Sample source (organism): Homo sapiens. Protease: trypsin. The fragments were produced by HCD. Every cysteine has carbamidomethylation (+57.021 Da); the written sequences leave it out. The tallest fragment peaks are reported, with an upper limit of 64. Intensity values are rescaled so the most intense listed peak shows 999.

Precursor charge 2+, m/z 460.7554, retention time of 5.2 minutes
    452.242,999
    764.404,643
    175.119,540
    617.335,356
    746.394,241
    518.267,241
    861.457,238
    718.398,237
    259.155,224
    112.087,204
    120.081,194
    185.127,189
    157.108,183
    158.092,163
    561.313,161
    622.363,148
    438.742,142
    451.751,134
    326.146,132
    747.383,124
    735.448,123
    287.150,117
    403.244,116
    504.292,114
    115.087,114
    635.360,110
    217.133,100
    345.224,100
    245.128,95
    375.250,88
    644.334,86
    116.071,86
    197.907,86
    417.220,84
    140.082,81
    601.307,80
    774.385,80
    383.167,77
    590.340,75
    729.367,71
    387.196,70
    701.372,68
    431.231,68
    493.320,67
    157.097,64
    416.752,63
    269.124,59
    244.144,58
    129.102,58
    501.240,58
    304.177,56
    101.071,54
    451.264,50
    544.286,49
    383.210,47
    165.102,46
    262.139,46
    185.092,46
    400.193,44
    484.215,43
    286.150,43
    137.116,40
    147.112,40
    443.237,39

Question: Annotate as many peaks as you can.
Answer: [(175.119, "y1 +R"), (417.220, "y4 +GGQ"), (518.267, "y5 +T"), (617.335, "y6 +V"), (764.404, "y7 +F"), (304.177, "b2 +RF"), (403.244, "b3 +V"), (504.292, "b4 +T"), (561.313, "b5 +G"), (746.394, "b7 +GQ"), (157.108, "y1-H2O"), (158.092, "y1-NH3"), (286.150, "y2-NH3"), (400.193, "y4-NH3"), (501.240, "y5-NH3"), (747.383, "y7-NH3"), (287.150, "b2-NH3"), (544.286, "b5-NH3"), (601.307, "b6-NH3"), (729.367, "b7-NH3"), (375.250, "a3"), (718.398, "a7"), (451.751, "prec-H2O++"), (452.242, "prec-NH3++"), (101.071, "imm Q"), (112.087, "imm R-NH3"), (120.081, "imm F")]

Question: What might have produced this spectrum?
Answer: RFVTGGQR - 99%